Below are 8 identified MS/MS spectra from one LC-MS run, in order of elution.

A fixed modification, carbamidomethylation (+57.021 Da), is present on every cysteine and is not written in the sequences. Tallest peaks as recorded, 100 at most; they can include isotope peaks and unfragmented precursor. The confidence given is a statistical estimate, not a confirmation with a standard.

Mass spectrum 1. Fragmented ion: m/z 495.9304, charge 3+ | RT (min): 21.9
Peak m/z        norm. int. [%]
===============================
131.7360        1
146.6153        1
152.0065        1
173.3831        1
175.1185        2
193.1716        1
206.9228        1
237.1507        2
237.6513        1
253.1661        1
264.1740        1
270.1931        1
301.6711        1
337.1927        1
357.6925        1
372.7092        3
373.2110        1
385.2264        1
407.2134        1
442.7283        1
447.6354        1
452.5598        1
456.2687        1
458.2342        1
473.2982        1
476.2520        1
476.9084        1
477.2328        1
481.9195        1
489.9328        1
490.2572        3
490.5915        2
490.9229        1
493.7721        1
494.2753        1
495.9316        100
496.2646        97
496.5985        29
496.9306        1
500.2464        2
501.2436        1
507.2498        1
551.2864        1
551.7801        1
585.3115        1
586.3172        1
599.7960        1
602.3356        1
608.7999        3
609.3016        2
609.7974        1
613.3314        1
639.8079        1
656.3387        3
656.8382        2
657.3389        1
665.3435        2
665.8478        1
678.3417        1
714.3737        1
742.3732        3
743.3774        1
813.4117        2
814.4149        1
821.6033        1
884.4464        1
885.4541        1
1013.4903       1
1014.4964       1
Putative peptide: IRDDLEAAEAARR [very high, 99%]
Observed mass: 1484.769 Da | Order not shown by the fragments: A10-R12
Assignments: 175.1185 = y_1, 237.1507 = y_4++, 237.6513 = y_4++ iso1, 253.1661 = b_2-NH3, 270.1931 = b_2, 301.6711 = y_5++, 337.1927 = y_6++, 372.7092 = y_7++, 373.2110 = y_7++ iso1, 407.2134 = b_7++, 442.7283 = b_8++, 456.2687 = y_4-NH3, 458.2342 = y_12+++, 473.2982 = y_4, 489.9328 = parent-H2O+++, 490.2572 = parent-NH3+++, 490.5915 = parent-NH3+++ iso1, 490.9229 = parent-NH3+++ iso2, 493.7721 = y_9++, 494.2753 = y_9++ iso1, 495.9316 = parent+++, 496.2646 = parent+++ iso1, 496.5985 = parent+++ iso2, 496.9306 = parent+++ iso3, 500.2464 = b_4, 507.2498 = b_9++, 551.2864 = y_10++, 585.3115 = y_5-NH3, 586.3172 = y_5-NH3 iso1, 599.7960 = y_11-H2O++, 602.3356 = y_5, 608.7999 = y_11++, 609.3016 = y_11++ iso1, 613.3314 = b_5, 656.3387 = b_12++, 656.8382 = b_12++ iso1, 657.3389 = b_12++ iso2, 678.3417 = y_12-NH3++, 714.3737 = a_6, 742.3732 = b_6, 743.3774 = b_6 iso1, 813.4117 = b_7, 814.4149 = b_7 iso1, 884.4464 = b_8, 885.4541 = b_8 iso1, 1013.4903 = b_9, 1014.4964 = b_9 iso1

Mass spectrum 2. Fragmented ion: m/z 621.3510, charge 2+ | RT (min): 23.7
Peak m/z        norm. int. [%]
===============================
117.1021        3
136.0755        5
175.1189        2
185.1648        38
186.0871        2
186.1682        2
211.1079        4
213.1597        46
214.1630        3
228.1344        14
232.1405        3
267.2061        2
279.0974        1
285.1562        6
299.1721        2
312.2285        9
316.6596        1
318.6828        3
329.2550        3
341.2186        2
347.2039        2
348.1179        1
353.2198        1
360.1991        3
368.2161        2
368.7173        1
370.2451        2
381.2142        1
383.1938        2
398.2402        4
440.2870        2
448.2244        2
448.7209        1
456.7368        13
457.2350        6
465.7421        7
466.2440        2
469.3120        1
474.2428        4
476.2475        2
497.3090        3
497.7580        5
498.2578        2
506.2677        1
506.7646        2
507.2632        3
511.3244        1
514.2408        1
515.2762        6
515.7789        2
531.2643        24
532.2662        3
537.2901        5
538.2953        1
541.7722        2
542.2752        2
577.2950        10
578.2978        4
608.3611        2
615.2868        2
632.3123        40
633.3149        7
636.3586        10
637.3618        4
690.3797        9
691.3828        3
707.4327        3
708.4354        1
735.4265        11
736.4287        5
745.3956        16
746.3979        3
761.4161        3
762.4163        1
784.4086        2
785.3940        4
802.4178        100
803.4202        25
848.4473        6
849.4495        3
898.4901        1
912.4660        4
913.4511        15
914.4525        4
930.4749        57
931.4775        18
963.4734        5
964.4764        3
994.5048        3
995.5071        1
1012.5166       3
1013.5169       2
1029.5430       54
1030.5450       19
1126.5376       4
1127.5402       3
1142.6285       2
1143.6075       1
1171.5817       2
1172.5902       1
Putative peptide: VIVQGLTGNQGR [very high, 99%]
Observed mass: 1240.687 Da | Order not shown by the fragments: none
Assignments: 175.1189 = y_1, 185.1648 = a_2, 186.0871 = int QG, 186.1682 = a_2 iso1, 213.1597 = b_2, 214.1630 = b_2 iso1, 228.1344 = int VQ, 232.1405 = y_2, 285.1562 = int VQG, 299.1721 = int QGL, 312.2285 = b_3, 316.6596 = y_6++, 341.2186 = int IVQ, 360.1991 = y_3, 398.2402 = int IVQG, 440.2870 = b_4, 456.7368 = y_9-H2O++, 457.2350 = y_9-H2O++ iso1, 465.7421 = y_9++, 466.2440 = y_9++ iso1, 469.3120 = a_5, 474.2428 = y_4, 497.3090 = b_5, 506.2677 = y_10-H2O++, 506.7646 = y_10-NH3++, 514.2408 = y_5-NH3, 515.2762 = y_10++, 515.7789 = y_10++ iso1, 531.2643 = y_5, 532.2662 = y_5 iso1, 615.2868 = y_6-NH3, 632.3123 = y_6, 633.3149 = y_6 iso1, 745.3956 = y_7, 746.3979 = y_7 iso1, 784.4086 = y_8-H2O, 785.3940 = y_8-NH3, 802.4178 = y_8, 803.4202 = y_8 iso1, 912.4660 = y_9-H2O, 913.4511 = y_9-NH3, 914.4525 = y_9-NH3 iso1, 930.4749 = y_9, 931.4775 = y_9 iso1, 1012.5166 = y_10-NH3, 1029.5430 = y_10, 1030.5450 = y_10 iso1, 1142.6285 = y_11
Apparently also in the isolation window: RHGSVVVYDSALTETAR (3+), giving 347.2039 = y_3, 476.2475 = y_4, 537.2901 = b_5, 577.2950 = y_5, 636.3586 = b_6, 690.3797 = y_6, 735.4265 = b_7, 761.4161 = y_7, 848.4473 = y_8, 898.4901 = b_8, 963.4734 = y_9, 1013.5169 = b_9, 1126.5376 = y_10, 1171.5817 = b_11

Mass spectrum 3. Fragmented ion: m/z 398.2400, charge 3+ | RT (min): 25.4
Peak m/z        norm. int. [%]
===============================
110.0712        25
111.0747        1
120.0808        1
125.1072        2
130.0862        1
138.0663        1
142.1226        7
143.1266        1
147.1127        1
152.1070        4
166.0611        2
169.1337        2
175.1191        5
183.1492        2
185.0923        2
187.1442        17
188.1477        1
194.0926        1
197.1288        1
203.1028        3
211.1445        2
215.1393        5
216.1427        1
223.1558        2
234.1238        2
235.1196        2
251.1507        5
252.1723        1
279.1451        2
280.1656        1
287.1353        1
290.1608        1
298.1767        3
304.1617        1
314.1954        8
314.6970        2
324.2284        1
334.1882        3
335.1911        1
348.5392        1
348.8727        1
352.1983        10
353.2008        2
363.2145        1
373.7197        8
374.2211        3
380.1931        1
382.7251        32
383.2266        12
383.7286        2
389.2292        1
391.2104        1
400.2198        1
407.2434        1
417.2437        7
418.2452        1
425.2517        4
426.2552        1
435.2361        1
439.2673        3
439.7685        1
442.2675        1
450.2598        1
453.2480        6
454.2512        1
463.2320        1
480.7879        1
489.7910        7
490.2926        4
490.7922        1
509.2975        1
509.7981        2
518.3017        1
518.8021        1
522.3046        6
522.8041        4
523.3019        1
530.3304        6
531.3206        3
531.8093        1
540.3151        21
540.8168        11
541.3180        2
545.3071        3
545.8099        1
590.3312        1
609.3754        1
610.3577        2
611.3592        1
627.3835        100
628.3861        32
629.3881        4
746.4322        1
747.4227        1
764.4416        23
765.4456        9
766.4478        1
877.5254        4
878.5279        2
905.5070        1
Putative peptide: LTTIHPILER [very high, 99%]
Observed mass: 1191.698 Da | Order not shown by the fragments: none
Assignments: 110.0712 = H immonium, 111.0747 = H immonium iso1, 175.1191 = y_1, 183.1492 = int PI-CO, 185.0923 = int TT-H2O, 187.1442 = a_2, 188.1477 = a_2 iso1, 197.1288 = b_2-H2O, 203.1028 = int TT, 211.1445 = int PI, 215.1393 = b_2, 216.1427 = b_2 iso1, 223.1558 = int IH-CO, 235.1196 = int HP, 251.1507 = int IH, 287.1353 = y_2-NH3, 298.1767 = b_3-H2O, 304.1617 = y_2, 314.1954 = y_5++, 314.6970 = y_5++ iso1, 324.2284 = int PIL, 334.1882 = int TIH-H2O, 335.1911 = int TIH-H2O iso1, 352.1983 = int TIH, 353.2008 = int TIH iso1, 373.7197 = y_6-H2O++, 374.2211 = y_6-H2O++ iso1, 382.7251 = y_6++, 383.2266 = y_6++ iso1, 383.7286 = y_6++ iso2, 400.2198 = y_3-NH3, 417.2437 = y_3, 418.2452 = y_3 iso1, 439.2673 = y_7++, 439.7685 = y_7++ iso1, 453.2480 = int TTIH, 454.2512 = int TTIH iso1, 480.7879 = y_8-H2O++, 489.7910 = y_8++, 490.2926 = y_8++ iso1, 490.7922 = y_8++ iso2, 509.7981 = b_9++, 530.3304 = y_4, 540.3151 = y_9++, 540.8168 = y_9++ iso1, 541.3180 = y_9++ iso2, 609.3754 = y_5-H2O, 610.3577 = y_5-NH3, 611.3592 = y_5-NH3 iso1, 627.3835 = y_5, 628.3861 = y_5 iso1, 629.3881 = y_5 iso2, 746.4322 = y_6-H2O, 747.4227 = y_6-NH3, 764.4416 = y_6, 765.4456 = y_6 iso1, 766.4478 = y_6 iso2, 877.5254 = y_7, 878.5279 = y_7 iso1

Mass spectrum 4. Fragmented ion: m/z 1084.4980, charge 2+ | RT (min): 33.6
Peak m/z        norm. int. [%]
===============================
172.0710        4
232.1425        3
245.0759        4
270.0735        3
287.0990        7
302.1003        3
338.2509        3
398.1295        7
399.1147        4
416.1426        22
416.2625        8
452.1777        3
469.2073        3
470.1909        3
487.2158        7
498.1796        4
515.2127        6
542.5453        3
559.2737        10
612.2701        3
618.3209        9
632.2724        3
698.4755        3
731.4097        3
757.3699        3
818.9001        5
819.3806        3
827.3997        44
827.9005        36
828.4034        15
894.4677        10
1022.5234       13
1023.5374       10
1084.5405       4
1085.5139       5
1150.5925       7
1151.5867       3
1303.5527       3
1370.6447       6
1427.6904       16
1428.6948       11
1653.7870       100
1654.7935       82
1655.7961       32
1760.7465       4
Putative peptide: NGDEVPEGGYQGAYISDLAGR [very high, 99%]
Observed mass: 2166.981 Da | Order not shown by the fragments: N1-G2, G9-Y10, G12-A13, S16-D17, L18-A19, G20-R21
Assignments: 172.0710 = b_2, 232.1425 = y_2, 245.0759 = int DE, 270.0735 = b_3-NH3, 287.0990 = b_3, 302.1003 = int GDE, 398.1295 = b_4-H2O, 399.1147 = b_4-NH3, 416.1426 = b_4, 416.2625 = y_4, 487.2158 = a_5, 498.1796 = b_5-NH3, 515.2127 = b_5, 612.2701 = b_6, 618.3209 = y_6, 632.2724 = int PEGGYQ, 731.4097 = y_7, 818.9001 = y_16-NH3++, 827.3997 = y_16++, 827.9005 = y_16++ iso1, 828.4034 = y_16++ iso2, 894.4677 = y_8, 1022.5234 = y_10, 1150.5925 = y_11, 1151.5867 = y_11 iso1, 1370.6447 = y_13, 1427.6904 = y_14, 1428.6948 = y_14 iso1, 1653.7870 = y_16, 1654.7935 = y_16 iso1, 1655.7961 = y_16 iso2

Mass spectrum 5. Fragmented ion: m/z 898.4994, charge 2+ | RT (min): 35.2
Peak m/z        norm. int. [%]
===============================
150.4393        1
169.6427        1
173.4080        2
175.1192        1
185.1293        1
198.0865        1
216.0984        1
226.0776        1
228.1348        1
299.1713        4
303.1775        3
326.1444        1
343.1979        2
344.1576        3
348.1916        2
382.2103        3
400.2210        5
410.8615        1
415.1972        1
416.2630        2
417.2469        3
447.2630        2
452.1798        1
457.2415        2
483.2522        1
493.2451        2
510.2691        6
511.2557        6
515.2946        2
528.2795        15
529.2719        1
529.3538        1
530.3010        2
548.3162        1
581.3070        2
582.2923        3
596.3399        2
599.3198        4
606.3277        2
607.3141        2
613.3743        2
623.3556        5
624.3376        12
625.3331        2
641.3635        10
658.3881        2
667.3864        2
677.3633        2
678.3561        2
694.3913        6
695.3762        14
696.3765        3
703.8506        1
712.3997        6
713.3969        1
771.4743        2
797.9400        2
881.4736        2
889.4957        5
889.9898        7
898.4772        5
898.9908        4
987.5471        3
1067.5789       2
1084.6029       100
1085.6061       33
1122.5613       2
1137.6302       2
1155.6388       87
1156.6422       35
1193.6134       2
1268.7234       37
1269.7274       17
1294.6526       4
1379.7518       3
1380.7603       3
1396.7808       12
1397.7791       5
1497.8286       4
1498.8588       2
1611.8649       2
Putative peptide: LANTQIAPSELELLQR [very high, 99%]
Observed mass: 1794.984 Da | Order not shown by the fragments: L1-A2, S9-E10, E12-L13
Assignments: 175.1192 = y_1, 185.1293 = b_2, 198.0865 = int NT-H2O, 216.0984 = int NT, 299.1713 = b_3, 303.1775 = y_2, 326.1444 = int NTQ-H2O, 343.1979 = int TQI, 344.1576 = int NTQ, 382.2103 = b_4-H2O, 400.2210 = b_4, 415.1972 = int ANTQ, 416.2630 = y_3, 457.2415 = int NTQI, 510.2691 = b_5-H2O, 511.2557 = b_5-NH3, 528.2795 = b_5, 623.3556 = b_6-H2O, 624.3376 = b_6-NH3, 641.3635 = b_6, 658.3881 = y_5, 694.3913 = b_7-H2O, 695.3762 = b_7-NH3, 696.3765 = b_7-NH3 iso1, 712.3997 = b_7, 713.3969 = b_7 iso1, 771.4743 = y_6, 889.4957 = parent-H2O++, 889.9898 = parent-NH3++, 987.5471 = y_8, 1067.5789 = y_9-NH3, 1084.6029 = y_9, 1085.6061 = y_9 iso1, 1137.6302 = y_10-H2O, 1155.6388 = y_10, 1156.6422 = y_10 iso1, 1268.7234 = y_11, 1269.7274 = y_11 iso1, 1379.7518 = y_12-NH3, 1380.7603 = y_12-NH3 iso1, 1396.7808 = y_12, 1397.7791 = y_12 iso1, 1497.8286 = y_13, 1611.8649 = y_14

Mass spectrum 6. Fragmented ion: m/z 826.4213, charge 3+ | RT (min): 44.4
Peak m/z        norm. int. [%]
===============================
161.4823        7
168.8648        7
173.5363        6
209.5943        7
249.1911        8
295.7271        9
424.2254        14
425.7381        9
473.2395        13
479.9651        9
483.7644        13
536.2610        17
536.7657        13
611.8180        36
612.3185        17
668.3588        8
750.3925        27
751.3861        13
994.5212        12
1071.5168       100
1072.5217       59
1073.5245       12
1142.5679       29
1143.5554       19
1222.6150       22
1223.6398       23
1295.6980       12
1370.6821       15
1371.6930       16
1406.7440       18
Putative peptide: LHGVTQNPFLDLAPETWYFTK [high, 90%]
Observed mass: 2476.242 Da | Order not shown by the fragments: L1-N7, P14-K21
Assignments: 424.2254 = b_8++, 473.2395 = int PFLD, 536.2610 = y_8++, 536.7657 = y_8++ iso1, 611.8180 = b_11++, 612.3185 = b_11++ iso1, 668.3588 = b_12++, 750.3925 = b_7, 994.5212 = b_9, 1071.5168 = y_8, 1072.5217 = y_8 iso1, 1073.5245 = y_8 iso2, 1142.5679 = y_9, 1222.6150 = b_11, 1370.6821 = y_11, 1371.6930 = y_11 iso1, 1406.7440 = b_13

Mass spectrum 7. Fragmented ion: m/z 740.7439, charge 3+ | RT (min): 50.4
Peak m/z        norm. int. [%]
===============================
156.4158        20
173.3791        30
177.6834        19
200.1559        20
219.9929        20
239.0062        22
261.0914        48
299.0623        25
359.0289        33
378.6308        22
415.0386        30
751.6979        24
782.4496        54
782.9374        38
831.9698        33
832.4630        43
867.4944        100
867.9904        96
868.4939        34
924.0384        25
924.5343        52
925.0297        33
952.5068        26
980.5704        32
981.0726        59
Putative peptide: MELLAVLQALVSHQGDLNIR [high, 90%]
Observed mass: 2219.210 Da | Order not shown by the fragments: M1-E2, L7-S12, H13-R20
Assignments: 261.0914 = b_2, 782.4496 = y_14++, 831.9698 = y_15++, 867.4944 = y_16++, 867.9904 = y_16++ iso1, 868.4939 = y_16++ iso2, 924.0384 = y_17++, 924.5343 = y_17++ iso1, 925.0297 = y_17++ iso2, 952.5068 = y_8, 980.5704 = y_18++, 981.0726 = y_18++ iso1

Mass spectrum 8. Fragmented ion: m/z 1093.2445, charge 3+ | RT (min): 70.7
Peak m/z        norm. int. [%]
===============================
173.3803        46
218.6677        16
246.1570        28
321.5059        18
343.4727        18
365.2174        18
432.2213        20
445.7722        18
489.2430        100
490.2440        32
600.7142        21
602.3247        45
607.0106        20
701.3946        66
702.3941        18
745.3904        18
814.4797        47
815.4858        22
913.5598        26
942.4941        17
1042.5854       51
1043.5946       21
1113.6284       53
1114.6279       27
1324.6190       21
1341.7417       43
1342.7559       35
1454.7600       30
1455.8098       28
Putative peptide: GSIFNYDLTEALELGSLLDIAEVLVLGADAR [high, 90%]
Observed mass: 3276.712 Da | Order not shown by the fragments: G1-L18, D19-I20, E22-V23, A28-D29, A30-R31
Assignments: 246.1570 = y_2, 432.2213 = y_4, 489.2430 = y_5, 490.2440 = y_5 iso1, 602.3247 = y_6, 701.3946 = y_7, 702.3941 = y_7 iso1, 814.4797 = y_8, 815.4858 = y_8 iso1, 1042.5854 = y_10, 1043.5946 = y_10 iso1, 1113.6284 = y_11, 1114.6279 = y_11 iso1, 1341.7417 = y_13, 1342.7559 = y_13 iso1

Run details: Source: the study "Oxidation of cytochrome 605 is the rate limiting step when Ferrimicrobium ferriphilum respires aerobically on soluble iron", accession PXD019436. Organism(s): Ferrimicrobium acidiphilum DSM 19497. Protease for the digest: trypsin. Acquisition: HCD on Orbitrap Fusion.